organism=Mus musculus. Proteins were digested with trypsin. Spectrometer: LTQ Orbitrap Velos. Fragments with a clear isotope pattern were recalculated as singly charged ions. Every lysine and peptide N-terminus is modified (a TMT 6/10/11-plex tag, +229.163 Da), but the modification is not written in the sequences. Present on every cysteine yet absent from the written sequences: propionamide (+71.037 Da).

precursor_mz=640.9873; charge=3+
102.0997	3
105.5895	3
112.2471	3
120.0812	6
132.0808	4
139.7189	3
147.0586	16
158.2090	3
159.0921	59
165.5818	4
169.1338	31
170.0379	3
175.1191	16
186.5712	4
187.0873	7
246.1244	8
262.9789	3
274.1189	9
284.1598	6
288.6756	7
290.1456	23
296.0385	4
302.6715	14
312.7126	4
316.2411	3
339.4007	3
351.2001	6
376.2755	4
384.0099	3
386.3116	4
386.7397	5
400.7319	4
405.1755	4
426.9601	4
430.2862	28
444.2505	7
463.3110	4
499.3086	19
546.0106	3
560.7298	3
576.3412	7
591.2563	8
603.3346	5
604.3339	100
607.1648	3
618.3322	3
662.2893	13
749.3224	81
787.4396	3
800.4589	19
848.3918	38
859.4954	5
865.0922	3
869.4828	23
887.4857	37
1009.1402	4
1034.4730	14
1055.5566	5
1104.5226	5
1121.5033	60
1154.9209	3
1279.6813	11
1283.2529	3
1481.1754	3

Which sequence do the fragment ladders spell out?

The precursor appears at m/z 640.9873 with charge 3+; its neutral mass is 1919.940 Da.

y series, read from the C-terminus, starting from water plus a proton (19.018):
y1 175.1191: +156.1013 = R
y2 290.1456: +115.0265 = D
y3 405.1755: +115.0299 = D
y4 591.2563: +186.0808 = W
y5 662.2893: +71.0330 = A
y6 749.3224: +87.0331 = S
y7 848.3918: +99.0694 = V
y8 1034.4730: +186.0812 = W
y9 1121.5033: +87.0303 = S
Whole peptide (MH+) minus the last y ion: 799.44 = an unassigned stretch

b fragments, read from the N-terminus, starting with one proton (1.007):
b2 430.2862: +429.2789 = a gap that fits L/I + S, or T + V, after taking off the terminal +229.16 (order open)
b3 604.3339: +174.0477 = C(+71.04)
b5 800.4589: +196.1250 = a gap that fits P + V (order open)
b6 887.4857: +87.0268 = S

These steps get as far as (429.2789 Da)C(196.1250 Da)SWVSAWDDR, leaving the gaps open.

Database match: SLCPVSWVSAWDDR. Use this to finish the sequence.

429.2789: (+229.16)-SL, 429.279 by calculation
196.1250: PV, 196.121 by calculation
The whole peptide comes to 1919.940 Da, against 1919.940 measured.

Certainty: 0.99
Peak annotations: y1+ = 175.1191, y2+ = 290.1456, y3+ = 405.1755, y4+ = 591.2563, y5+ = 662.2893, y6+ = 749.3224, y7+ = 848.3918, y8+ = 1034.4730, y9+ = 1121.5033, b2+ = 430.2862, b3+ = 604.3339, b5+ = 800.4589, b6+ = 887.4857, b6-H2O+ = 869.4828, b7-H2O+ = 1055.5566, a3+ = 576.3412, a6+ = 859.4954, SW-CO internal = 246.1244, SW internal = 274.1189, PVS internal = 284.1598, imm(W) = 159.0921